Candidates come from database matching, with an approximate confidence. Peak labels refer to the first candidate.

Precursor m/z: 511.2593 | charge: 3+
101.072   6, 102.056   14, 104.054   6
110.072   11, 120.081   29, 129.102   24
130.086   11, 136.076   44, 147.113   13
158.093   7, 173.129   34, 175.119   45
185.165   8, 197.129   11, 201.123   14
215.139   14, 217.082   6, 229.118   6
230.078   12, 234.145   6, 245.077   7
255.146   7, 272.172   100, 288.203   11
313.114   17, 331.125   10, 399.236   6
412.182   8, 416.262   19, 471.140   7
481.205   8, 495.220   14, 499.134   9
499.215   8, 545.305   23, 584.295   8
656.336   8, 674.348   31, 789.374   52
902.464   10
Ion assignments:
* 175.12 = y1 +R
* 288.20 = y2 +L
* 416.26 = y3 +Q
* 545.31 = y4 +E
* 674.35 = y5 +E
* 789.37 = y6 +D
* 902.46 = y7 +I
* 230.08 = b2 +DN
* 331.13 = b3 +T
* 158.09 = y1-NH3
* 399.24 = y3-NH3
* 656.34 = y5-H2O
* 313.11 = b3-H2O
* 412.18 = b4-H2O
* 499.22 = b5-H2O
* 101.07 = imm. Q
* 102.06 = imm. E
Match: DNTVSIIDEEQLR
Certainty: 0.99
Runners-up: none close
Calculated mass: 1530.7526 Da; Bonds covered: 9 of 12; Source protein: Cylicin-2 (CYLC2, Q14093); Residues: 56-68; Observed mass: 1530.756 Da; Stretches of unproven order: D1-N2, V4-I6

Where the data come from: Source species: Homo sapiens. Conditions of this sample: material: ejaculated spermatozoa. Proteins were proteolysed with trypsin. The fragmentation method was HCD.